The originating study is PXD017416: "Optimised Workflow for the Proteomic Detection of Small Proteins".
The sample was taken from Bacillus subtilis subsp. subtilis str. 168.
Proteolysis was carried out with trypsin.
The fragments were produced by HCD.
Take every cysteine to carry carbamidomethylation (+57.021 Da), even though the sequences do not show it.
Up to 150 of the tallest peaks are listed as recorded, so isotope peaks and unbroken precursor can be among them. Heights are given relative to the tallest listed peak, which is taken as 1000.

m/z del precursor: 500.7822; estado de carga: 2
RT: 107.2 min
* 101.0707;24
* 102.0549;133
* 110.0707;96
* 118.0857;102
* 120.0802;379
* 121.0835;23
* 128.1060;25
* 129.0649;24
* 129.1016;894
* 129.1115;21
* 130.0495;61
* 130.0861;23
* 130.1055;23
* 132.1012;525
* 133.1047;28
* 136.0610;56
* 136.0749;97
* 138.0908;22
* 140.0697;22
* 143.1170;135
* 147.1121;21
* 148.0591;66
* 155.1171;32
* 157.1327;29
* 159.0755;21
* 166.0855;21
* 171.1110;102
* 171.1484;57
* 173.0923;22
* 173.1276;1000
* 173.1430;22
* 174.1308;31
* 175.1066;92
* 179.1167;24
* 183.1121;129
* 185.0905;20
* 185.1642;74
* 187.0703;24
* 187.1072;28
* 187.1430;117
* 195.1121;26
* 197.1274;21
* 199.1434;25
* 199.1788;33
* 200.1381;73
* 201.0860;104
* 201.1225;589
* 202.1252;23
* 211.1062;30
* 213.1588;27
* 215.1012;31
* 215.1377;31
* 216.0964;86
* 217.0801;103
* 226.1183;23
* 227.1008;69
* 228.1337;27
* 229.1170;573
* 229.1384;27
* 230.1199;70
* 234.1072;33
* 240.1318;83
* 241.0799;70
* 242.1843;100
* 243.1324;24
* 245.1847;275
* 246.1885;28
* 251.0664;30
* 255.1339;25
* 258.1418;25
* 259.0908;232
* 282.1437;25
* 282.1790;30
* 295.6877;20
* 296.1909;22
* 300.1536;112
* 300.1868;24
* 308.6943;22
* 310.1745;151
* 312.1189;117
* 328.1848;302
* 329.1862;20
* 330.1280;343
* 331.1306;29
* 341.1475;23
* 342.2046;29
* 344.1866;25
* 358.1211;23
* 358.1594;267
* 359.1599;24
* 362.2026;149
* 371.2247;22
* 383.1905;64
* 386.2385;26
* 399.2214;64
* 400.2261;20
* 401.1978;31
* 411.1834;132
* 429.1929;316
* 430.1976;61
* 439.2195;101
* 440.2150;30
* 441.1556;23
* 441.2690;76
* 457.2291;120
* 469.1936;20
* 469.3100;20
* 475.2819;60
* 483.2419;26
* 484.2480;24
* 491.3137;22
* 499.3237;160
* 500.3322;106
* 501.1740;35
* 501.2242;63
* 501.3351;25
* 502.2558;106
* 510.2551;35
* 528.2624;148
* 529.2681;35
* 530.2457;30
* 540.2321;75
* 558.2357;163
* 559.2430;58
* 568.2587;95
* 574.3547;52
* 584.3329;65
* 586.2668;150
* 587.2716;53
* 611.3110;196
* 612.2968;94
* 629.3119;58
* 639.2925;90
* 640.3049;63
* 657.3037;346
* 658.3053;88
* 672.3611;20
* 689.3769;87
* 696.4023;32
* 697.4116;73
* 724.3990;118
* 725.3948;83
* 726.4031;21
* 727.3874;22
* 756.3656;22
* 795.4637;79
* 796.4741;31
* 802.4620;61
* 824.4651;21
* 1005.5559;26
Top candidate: EVVEEAVII 99%
PTMs: none
Molecular formula: C45H77N9O16
Intensity explained: 38%
Cleavages seen: 7 of 8
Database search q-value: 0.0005
Taxon: Bacillus subtilis
Peptide ends: one end was not made by the enzyme
Order taken from the database: E1-V2
Assigned peaks:
102.0549  a1
132.1012  y1
133.1047  y1 M+1
201.1225  a2
202.1252  a2 M+1
211.1062  b2-H2O
229.1170  b2
230.1199  b2 M+1
245.1847  y2
246.1885  y2 M+1
282.1437  internal-EAV-H2O
300.1536  internal-EAV
300.1868  a3
310.1745  b3-H2O
312.1189  internal-EEA-H2O
328.1848  b3
329.1862  b3 M+1
330.1280  internal-EEA
331.1306  internal-EEA M+1
358.1594  internal-VEE
359.1599  internal-VEE M+1
429.1929  internal-VEEA
430.1976  internal-VEEA M+1
439.2195  b4-H2O
457.2291  b4
568.2587  b5-H2O
586.2668  b5
587.2716  b5 M+1
629.3119  a6
639.2925  b6-H2O
657.3037  b6
658.3053  b6 M+1
756.3656  b7